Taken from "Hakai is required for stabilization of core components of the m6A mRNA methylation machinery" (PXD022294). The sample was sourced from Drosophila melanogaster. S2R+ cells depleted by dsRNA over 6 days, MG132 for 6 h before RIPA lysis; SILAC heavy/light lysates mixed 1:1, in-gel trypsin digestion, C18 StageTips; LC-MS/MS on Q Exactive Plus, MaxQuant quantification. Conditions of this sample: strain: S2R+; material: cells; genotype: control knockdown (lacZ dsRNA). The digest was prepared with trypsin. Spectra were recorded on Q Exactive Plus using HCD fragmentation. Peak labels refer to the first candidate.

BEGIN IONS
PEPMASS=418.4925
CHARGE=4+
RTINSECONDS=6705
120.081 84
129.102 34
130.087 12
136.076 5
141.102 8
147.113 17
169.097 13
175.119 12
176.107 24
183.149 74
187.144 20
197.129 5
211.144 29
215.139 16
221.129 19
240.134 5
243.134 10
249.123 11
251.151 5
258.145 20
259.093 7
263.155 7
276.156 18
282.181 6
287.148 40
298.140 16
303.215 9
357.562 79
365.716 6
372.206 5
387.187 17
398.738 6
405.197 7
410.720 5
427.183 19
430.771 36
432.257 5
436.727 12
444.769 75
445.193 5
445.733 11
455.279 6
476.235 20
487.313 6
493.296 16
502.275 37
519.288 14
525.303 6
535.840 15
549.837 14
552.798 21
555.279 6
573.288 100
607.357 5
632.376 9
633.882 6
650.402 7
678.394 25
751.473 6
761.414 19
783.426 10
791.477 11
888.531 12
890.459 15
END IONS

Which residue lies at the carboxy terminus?
K = lysine.

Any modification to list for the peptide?
No, nothing to report.

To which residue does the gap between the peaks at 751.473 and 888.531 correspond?
The distance between the peaks is 137.058, which fits the residue mass of histidine (H), 137.059.

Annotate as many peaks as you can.
- y_1, 147.113
- y_2, 276.156
- y_3, 405.197
- y_4, 476.235
- y_5, 573.288
- y_5^2, 287.148
- y_7, 783.426
- b_2, 211.144
- b_3, 282.181
- b_5, 525.303
- b_5^2, 263.155
- b_7, 751.473
- b_8, 888.531
- b_8^2, 444.769
- b_9^2, 493.296
- b_10^2, 549.837
- b_12^2, 633.882
- y_1-H2O, 129.102
- y_1-NH3, 130.087
- y_2-H2O, 258.145
- y_3-H2O, 387.187
- y_5-H2O, 555.279
- b_4-NH3^2, 197.129
- a_2, 183.149
- int PA-CO, 141.102
- int PA, 169.097
- int LH, 251.151
- int EE, 259.093
- int PAE, 298.140
- int PAEE, 427.183

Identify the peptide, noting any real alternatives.
PLAKDLLHPLPAEEK
Assignment confidence: 99%

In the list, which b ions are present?
b2, b3, b5, b7, b8, b9, b10 and b12.

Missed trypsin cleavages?
1, on the C-terminal side of K4.

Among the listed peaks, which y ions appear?
y1, y2, y3, y4, y5 and y7.